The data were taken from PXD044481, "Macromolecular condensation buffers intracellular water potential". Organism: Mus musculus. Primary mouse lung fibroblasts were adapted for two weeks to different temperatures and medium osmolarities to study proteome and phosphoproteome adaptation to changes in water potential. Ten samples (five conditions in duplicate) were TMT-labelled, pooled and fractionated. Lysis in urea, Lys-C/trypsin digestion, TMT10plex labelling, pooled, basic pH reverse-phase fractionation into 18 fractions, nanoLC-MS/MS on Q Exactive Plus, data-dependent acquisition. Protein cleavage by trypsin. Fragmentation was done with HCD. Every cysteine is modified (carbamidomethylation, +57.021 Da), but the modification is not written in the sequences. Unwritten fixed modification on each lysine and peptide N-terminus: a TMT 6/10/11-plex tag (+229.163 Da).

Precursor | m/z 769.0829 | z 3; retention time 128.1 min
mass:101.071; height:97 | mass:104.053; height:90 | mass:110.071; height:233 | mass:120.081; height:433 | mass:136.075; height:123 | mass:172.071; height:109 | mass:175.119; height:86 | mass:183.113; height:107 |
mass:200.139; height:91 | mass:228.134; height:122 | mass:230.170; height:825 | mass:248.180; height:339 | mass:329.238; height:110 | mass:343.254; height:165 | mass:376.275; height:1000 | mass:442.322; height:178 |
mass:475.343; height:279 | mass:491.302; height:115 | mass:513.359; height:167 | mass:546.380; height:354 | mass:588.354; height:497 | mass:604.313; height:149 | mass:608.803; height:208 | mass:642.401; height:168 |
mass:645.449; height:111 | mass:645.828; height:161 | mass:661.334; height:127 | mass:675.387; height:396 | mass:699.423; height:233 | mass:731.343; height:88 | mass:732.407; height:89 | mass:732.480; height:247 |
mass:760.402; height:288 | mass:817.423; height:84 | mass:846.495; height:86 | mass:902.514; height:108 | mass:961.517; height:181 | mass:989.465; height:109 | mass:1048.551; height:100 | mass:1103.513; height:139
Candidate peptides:
* LVAEGFDSANGINISPDK: 0.99
Molecular formula: C96[13C]8H167N23[15N]2O33 | Theoretical neutral mass: 2304.2367 Da | Backbone bonds with an ion: 13 of 17 | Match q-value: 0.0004 | Species: Mus musculus | Measured neutral mass: 2304.227 Da | Stretches of unproven order: A9-I12, N13-I14
Labelled peaks:
mass:101.071; height:97; id:none | mass:104.053; height:90; id:none | mass:110.071; height:233; id:none | mass:120.081; height:433; id:immonium F | mass:136.075; height:123; id:none | mass:172.071; height:109; id:int(NG) | mass:175.119; height:86; id:none | mass:183.113; height:107; id:none |
mass:200.139; height:91; id:int(IN-28) | mass:228.134; height:122; id:int(IN) | mass:230.170; height:825; id:intact tag | mass:248.180; height:339; id:none | mass:329.238; height:110; id:none | mass:343.254; height:165; id:b1 | mass:376.275; height:1000; id:y1 | mass:442.322; height:178; id:b2 |
mass:475.343; height:279; id:none | mass:491.302; height:115; id:y2 | mass:513.359; height:167; id:b3 | mass:546.380; height:354; id:none | mass:588.354; height:497; id:y3 | mass:604.313; height:149; id:none | mass:608.803; height:208; id:none | mass:642.401; height:168; id:b4 |
mass:645.449; height:111; id:none | mass:645.828; height:161; id:none | mass:661.334; height:127; id:none | mass:675.387; height:396; id:y4 | mass:699.423; height:233; id:b5 | mass:731.343; height:88; id:none | mass:732.407; height:89; id:none | mass:732.480; height:247; id:none |
mass:760.402; height:288; id:none | mass:817.423; height:84; id:none | mass:846.495; height:86; id:b6 | mass:902.514; height:108; id:y6 | mass:961.517; height:181; id:b7 | mass:989.465; height:109; id:none | mass:1048.551; height:100; id:b8 | mass:1103.513; height:139; id:none